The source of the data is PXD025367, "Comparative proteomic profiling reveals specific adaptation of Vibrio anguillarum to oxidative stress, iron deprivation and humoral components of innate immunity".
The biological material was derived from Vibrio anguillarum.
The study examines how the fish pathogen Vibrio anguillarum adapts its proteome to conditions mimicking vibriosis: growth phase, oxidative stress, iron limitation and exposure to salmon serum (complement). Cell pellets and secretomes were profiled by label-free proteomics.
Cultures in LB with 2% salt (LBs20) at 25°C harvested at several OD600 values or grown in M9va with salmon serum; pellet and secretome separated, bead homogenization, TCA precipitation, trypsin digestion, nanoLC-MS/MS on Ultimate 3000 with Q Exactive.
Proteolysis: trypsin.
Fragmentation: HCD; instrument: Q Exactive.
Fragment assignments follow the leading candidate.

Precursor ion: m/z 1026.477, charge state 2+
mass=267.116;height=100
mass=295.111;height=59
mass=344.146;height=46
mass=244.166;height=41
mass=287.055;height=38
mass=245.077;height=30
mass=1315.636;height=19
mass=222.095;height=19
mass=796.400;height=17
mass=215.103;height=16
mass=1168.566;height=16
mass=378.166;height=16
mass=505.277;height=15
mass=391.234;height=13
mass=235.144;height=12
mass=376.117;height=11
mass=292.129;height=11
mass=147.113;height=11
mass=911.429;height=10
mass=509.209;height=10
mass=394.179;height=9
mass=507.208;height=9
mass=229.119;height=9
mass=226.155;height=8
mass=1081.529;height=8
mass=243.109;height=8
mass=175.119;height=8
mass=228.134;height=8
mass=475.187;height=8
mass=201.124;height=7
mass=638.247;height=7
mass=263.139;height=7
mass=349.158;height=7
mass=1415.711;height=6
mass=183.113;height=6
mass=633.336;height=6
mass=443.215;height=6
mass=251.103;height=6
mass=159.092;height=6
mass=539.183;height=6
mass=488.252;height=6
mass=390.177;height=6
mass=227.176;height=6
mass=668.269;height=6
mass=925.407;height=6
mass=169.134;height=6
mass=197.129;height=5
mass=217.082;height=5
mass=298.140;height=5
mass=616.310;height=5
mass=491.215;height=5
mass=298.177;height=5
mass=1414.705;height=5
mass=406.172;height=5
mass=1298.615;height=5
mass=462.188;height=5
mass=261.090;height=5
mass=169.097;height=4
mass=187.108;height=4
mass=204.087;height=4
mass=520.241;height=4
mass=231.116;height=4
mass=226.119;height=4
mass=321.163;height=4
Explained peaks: 147.113 -> y1 +K, 244.166 -> y2 +P, 391.234 -> y3 +F, 505.277 -> y4 +N, 633.336 -> y5 +Q, 796.400 -> y6 +Y, 911.429 -> y7 +D, 1081.529 -> y9 +GL, 1168.566 -> y10 +S, 1315.636 -> y11 +F, 1414.705 -> y12 +V, 295.111 -> b2 +MY, 394.179 -> b3 +V, 509.209 -> b4 +D, 638.247 -> b5 +E, 226.155 -> y2-H2O, 488.252 -> y4-NH3, 616.310 -> y5-NH3, 1298.615 -> y11-NH3, 267.116 -> a2, 187.108 -> internal-VD-CO, 201.124 -> internal-EV-CO, 215.103 -> internal-VD, 217.082 -> internal-DE-CO, 229.119 -> internal-EV, 235.144 -> internal-YV-CO, 243.109 -> internal-QN, 245.077 -> internal-DE, 263.139 -> internal-YV, 292.129 -> internal-YQ, 344.146 -> internal-VDE, 378.166 -> internal-YVD, 390.177 -> internal-QNF, 406.172 -> internal-YQN, 443.215 -> internal-VDEV, 491.215 -> internal-DEVF, 507.208 -> internal-YVDE, 520.241 -> internal-LDYQ, 1415.711 -> y12 isotope
Possible identities:
  MYVDEVFSGLDYQNFPK, probability 99%
Elemental formula: C95H134N20O29S; Bond coverage: 14 of 16; Taxon: Vibrio anguillarum